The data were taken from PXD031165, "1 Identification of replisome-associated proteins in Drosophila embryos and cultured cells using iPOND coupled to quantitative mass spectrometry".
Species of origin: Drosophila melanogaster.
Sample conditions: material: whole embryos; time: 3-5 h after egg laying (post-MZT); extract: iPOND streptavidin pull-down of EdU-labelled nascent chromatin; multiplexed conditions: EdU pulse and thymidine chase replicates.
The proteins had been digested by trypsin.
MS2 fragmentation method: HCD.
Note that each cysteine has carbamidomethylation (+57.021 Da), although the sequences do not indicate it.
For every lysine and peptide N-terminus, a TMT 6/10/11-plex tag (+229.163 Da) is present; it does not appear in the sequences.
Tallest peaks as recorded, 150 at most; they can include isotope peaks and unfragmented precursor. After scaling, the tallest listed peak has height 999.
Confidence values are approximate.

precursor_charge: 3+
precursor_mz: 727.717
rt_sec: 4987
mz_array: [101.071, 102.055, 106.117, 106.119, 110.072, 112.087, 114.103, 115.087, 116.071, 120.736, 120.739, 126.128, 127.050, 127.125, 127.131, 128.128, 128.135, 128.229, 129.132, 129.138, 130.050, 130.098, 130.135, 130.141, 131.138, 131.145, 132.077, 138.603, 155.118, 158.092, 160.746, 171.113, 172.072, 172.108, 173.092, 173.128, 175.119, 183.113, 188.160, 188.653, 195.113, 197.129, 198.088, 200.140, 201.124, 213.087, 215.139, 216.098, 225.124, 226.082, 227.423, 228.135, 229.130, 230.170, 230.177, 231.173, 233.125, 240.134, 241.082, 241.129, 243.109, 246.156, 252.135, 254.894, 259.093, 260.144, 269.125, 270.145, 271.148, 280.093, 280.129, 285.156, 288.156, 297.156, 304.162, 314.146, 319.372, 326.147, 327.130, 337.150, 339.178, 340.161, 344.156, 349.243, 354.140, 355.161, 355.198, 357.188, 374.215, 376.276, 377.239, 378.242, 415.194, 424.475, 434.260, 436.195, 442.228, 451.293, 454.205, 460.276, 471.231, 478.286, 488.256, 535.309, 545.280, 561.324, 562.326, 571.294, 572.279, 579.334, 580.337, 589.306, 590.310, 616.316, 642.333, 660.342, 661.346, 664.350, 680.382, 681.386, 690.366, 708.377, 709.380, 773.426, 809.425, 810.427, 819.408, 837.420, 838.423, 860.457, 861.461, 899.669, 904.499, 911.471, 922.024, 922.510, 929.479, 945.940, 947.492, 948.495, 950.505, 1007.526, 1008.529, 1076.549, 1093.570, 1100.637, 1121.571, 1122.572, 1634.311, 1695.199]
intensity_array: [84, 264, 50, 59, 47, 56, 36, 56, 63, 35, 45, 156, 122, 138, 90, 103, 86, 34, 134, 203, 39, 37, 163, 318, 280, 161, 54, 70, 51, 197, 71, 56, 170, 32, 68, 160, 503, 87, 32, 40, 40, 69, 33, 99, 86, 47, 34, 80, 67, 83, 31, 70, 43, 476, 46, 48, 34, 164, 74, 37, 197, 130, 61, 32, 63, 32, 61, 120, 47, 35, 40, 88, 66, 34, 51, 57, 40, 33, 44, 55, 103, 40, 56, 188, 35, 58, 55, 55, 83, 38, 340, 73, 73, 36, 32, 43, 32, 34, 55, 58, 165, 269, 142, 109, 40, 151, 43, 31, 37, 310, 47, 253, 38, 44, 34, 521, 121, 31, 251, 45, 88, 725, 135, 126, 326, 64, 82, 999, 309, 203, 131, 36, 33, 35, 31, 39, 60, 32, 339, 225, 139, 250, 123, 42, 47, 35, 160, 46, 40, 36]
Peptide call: FTTEELGNLSSLATNQAR
Conf.: 99%
Modified residues: only the fixed ones; Molecular formula: C90[13C]4H154N25[15N]O33; Matched intensity: 81%; Bonds covered: 17 of 17; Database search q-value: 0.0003; Neutral mass: 2180.129 Da; Order taken from the database: none
Interpreted peaks: 101.071 is Q immonium, 102.055 is E immonium, 112.087 is R-17 immonium, 126.128 is reporter, 127.125 is reporter, 127.131 is reporter, 128.128 is reporter, 128.135 is reporter, 129.132 is reporter, 129.138 is reporter, 130.135 is reporter, 130.141 is reporter, 131.138 is reporter, 131.145 is reporter, 158.092 is y1-17, 171.113 is LG internal, 172.072 is GN internal, 173.092 is AT internal, 173.128 is LS-28 internal, 175.119 is y1, 183.113 is LS-18 internal, 198.088 is TN-18 internal, 200.140 is NL-28 internal, 201.124 is LS internal, 216.098 is TN internal, 228.135 is NL internal, 229.130 is y2-17, 230.170 is tag ion, 231.173 is tag ion 13C, 241.082 is EE-18 internal, 243.109 is NQ internal, 246.156 is y2, 259.093 is EE internal, 270.145 is LSS-18 internal, 271.148 is LSS-18 internal 13C, 285.156 is LGN internal, 288.156 is LSS internal, 314.146 is NQA internal, 326.147 is TNQ-18 internal, 344.156 is TNQ internal, 349.243 is a1, 357.188 is y3-17, 374.215 is y3, 377.239 is b1, 378.242 is b1 13C, 415.194 is ATNQ internal, 460.276 is b2-18, 471.231 is y4-17, 478.286 is b2, 488.256 is y4, 561.324 is b3-18, 562.326 is b3-18 13C, 571.294 is y5-18, 572.279 is y5-17, 579.334 is b3, 580.337 is b3 13C, 589.306 is y5, 590.310 is y5 13C, 642.333 is y6-18, 660.342 is y6, 661.346 is y6 13C, 664.350 is y13-17(2+), 680.382 is a4, 681.386 is a4 13C, 690.366 is b4-18, 708.377 is b4, 709.380 is b4 13C, 773.426 is y7, 809.425 is a5, 810.427 is a5 13C, 819.408 is b5-18, 837.420 is b5, 838.423 is b5 13C, 860.457 is y8, 861.461 is y8 13C, 922.510 is a6, 929.479 is y9-18, 947.492 is y9, 948.495 is y9 13C, 950.505 is b6, 1007.526 is b7, 1008.529 is b7 13C, 1093.570 is a8, 1121.571 is b8, 1122.572 is b8 13C